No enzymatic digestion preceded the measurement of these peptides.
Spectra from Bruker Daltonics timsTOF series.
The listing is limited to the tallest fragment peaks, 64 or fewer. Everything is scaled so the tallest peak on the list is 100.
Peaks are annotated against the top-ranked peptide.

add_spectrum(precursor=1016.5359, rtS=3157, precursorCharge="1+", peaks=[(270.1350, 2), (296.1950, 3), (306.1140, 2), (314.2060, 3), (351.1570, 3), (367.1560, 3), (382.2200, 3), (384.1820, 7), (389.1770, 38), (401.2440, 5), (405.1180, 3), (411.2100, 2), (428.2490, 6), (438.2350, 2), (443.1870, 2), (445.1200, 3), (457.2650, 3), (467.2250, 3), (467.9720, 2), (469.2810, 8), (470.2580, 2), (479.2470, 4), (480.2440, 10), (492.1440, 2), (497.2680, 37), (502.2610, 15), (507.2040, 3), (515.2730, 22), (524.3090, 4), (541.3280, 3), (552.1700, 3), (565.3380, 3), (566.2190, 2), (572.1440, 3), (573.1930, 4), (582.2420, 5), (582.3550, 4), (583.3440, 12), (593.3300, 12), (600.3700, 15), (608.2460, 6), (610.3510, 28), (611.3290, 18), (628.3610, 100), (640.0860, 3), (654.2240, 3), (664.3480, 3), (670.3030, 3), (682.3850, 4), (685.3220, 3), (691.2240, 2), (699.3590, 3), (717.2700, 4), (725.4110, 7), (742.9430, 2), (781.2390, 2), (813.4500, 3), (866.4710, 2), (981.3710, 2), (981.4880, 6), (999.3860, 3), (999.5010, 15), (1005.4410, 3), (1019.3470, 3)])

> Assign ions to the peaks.
389.1770 = y3, 502.2610 = y4, 314.2060 = b3, 515.2730 = b5, 628.3610 = b6, 725.4110 = b7, 685.3220 = y6-H2O, 497.2680 = b5-H2O, 610.3510 = b6-H2O, 611.3290 = b6-NH3, 600.3700 = a6, 999.5010 = precursor-NH3, 428.2490 = internal-IISN

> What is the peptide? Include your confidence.
SIISNLPSW
ID confidence: 0.99

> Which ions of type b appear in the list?
b3, b5, b6 and b7.